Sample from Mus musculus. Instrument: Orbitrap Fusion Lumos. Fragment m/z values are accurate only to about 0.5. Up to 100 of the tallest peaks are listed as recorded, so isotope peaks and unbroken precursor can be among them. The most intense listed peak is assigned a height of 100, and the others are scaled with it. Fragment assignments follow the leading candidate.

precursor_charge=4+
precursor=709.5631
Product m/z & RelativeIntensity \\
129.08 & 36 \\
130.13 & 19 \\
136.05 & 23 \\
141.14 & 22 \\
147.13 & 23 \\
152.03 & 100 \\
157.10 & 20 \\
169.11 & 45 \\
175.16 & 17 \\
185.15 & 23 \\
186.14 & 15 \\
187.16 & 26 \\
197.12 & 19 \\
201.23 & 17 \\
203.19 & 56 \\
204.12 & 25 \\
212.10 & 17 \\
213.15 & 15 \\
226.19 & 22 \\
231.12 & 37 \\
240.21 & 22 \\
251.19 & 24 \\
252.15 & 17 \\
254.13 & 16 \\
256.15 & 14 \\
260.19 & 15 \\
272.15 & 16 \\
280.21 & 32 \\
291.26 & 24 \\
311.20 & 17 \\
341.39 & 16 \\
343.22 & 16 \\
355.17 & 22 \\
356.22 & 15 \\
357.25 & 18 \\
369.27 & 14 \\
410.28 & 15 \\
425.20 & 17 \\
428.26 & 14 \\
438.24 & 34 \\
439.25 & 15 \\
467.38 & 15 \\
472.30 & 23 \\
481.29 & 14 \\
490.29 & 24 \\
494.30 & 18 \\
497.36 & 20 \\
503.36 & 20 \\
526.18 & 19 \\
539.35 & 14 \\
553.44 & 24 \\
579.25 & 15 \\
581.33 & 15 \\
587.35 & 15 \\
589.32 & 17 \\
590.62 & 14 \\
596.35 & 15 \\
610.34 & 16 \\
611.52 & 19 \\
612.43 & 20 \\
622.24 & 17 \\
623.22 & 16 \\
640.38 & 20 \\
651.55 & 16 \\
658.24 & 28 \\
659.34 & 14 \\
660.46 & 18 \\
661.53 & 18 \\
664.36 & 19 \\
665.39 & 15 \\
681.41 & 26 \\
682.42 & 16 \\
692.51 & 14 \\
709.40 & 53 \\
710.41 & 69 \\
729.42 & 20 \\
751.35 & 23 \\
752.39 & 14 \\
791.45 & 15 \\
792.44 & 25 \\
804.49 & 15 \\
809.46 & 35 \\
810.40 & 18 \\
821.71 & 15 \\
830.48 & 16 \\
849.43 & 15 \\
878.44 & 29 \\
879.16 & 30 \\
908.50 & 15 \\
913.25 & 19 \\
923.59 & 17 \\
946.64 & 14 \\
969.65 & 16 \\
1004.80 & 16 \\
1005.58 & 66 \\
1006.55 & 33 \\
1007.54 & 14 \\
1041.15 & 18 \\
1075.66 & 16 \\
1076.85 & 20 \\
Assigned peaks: [(147.13, "y1"), (291.26, "y3"), (438.24, "y4"), (553.44, "y5"), (681.41, "y6"), (809.46, "y7"), (908.50, "y8"), (1005.58, "y9"), (878.44, "y15(2+)"), (231.12, "b2"), (490.29, "b5"), (587.35, "b6"), (729.42, "b8"), (187.16, "y2-NH3"), (664.36, "y6-NH3"), (791.45, "y7-H2O"), (792.44, "y7-NH3"), (640.38, "b7-H2O"), (203.19, "a2"), (260.19, "a3"), (810.40, "y7 iso1"), (1006.55, "y9 iso1")]
Best candidate: TEGDSPAAALS(ph)PQMHQEPVQQDFSGK
Chance of being right: 90%
Lower-ranked matches: TEGDS(ph)PAAALSPQMHQEPVQQDFSGK 5%
Modified residues: phosphorylation on S11; Monoisotopic mass: 2834.2219 Da; Precursor mass error: +0.5 ppm; Matched intensity: 27%; Source protein: Ankyrin-2 (Ank2, Q8C8R3); Location: 3682-3707; Precursor neutral mass: 2834.223 Da; Residues whose order the peaks leave open: T1-E2, G3-S5, A9-S11, P12-E17, S24-G25